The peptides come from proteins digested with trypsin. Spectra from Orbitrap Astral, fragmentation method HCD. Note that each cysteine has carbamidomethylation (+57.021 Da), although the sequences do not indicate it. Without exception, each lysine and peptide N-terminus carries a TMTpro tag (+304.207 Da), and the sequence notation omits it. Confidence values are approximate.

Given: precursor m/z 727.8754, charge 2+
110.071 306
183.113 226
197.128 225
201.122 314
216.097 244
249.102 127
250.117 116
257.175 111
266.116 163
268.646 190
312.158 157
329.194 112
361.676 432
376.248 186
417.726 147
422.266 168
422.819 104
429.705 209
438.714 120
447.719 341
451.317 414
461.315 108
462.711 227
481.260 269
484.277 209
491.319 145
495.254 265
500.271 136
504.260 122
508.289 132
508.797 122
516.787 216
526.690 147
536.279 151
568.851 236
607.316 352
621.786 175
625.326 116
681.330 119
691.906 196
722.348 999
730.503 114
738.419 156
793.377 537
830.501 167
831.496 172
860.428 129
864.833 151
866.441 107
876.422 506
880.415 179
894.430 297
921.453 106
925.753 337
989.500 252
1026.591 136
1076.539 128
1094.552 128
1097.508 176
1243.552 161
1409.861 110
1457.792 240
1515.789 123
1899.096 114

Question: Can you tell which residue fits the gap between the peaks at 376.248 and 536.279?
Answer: The match is cysteine (C) with carbamidomethylation: gap 160.031, residue mass 160.031.

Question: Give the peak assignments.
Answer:
b1 +A: 376.248
b2 +C: 536.279
b3 +A: 607.316
b4 +D: 722.348
b5 +A: 793.377
b6 +T: 894.430
b8 +LS: 1094.552
b6-18: 876.422
b7-18: 989.500
b8-18: 1076.539
a2: 508.289

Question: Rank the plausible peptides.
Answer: ACADATLSQIT (confidence 0.99)

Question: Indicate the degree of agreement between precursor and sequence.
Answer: Using the theoretical m/z of 727.8776, one obtains an error of -3.1 ppm.

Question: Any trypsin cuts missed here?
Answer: No missed sites.